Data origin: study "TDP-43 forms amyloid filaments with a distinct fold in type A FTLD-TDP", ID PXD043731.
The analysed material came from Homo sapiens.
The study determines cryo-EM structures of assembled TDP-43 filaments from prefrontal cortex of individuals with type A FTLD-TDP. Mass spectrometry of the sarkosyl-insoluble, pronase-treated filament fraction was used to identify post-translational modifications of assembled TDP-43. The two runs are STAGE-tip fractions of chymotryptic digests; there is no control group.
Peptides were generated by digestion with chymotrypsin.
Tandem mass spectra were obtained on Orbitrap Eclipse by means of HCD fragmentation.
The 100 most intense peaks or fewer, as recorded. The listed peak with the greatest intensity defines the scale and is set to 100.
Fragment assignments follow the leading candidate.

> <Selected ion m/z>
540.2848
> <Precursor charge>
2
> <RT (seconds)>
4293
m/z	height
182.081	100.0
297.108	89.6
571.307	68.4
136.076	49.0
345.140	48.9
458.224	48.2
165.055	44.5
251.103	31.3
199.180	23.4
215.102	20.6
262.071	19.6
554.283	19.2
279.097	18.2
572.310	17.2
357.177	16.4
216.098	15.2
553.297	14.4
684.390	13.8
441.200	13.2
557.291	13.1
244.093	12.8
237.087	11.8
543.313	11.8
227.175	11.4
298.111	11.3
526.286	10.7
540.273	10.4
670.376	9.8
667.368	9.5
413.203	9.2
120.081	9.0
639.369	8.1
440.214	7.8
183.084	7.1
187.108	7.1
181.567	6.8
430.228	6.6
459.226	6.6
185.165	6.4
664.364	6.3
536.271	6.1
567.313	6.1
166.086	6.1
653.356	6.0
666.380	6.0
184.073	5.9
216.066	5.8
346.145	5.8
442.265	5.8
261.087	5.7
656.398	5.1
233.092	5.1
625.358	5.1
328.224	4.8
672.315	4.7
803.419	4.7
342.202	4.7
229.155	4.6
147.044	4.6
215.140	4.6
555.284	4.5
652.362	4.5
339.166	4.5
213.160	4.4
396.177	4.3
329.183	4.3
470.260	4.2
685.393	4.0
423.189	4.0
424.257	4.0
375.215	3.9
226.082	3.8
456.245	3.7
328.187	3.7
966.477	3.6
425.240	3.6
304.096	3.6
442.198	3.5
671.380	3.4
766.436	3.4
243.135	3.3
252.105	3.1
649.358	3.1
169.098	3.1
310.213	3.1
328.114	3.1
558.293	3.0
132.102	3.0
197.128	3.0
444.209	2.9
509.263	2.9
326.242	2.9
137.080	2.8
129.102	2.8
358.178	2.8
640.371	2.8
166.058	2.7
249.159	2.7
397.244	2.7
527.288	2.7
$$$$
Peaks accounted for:
182.081: y1
297.108: y2
396.177: y3
509.263: y4
966.477: y8
227.175: b2
328.224: b3
442.265: b4
571.307: b5
684.390: b6
279.097: y2-H2O
310.213: b3-H2O
424.257: b4-H2O
425.240: b4-NH3
553.297: b5-H2O
554.283: b5-NH3
666.380: b6-H2O
667.368: b6-NH3
766.436: b7-NH3
199.180: a2
543.313: a5
656.398: a6
185.165: internal-IV-CO
187.108: internal-VD-CO
197.128: internal-IT-H2O
213.160: internal-IV
215.102: internal-VD
215.140: internal-IT
216.098: internal-TN
226.082: internal-NE-H2O
243.135: internal-EI
244.093: internal-NE
328.187: internal-IVD
329.183: internal-ITN
339.166: internal-NEI-H2O
342.202: internal-EIV
345.140: internal-TNE
357.177: internal-NEI
456.245: internal-NEIV
458.224: internal-ITNE
136.076: Imm-Y
137.080: Imm-Y iso1
183.084: y1 iso1
298.111: y2 iso1
346.145: internal-TNE iso1
358.178: internal-NEI iso1
459.226: internal-ITNE iso1
555.284: b5-NH3 iso1
572.310: b5 iso1
685.393: b6 iso1
Proposed sequence: LITNEIVDY
Probability correct: 99%
Other possibilities: none close
Mods: none
Elemental formula: C49H78N10O17
Bonds covered: 8 of 8
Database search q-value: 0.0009
Protein: Tripeptidyl-peptidase 1 (TPP1, O14773)
Protein positions: 398-406
Organism: Homo sapiens
Measured neutral mass: 1078.555 Da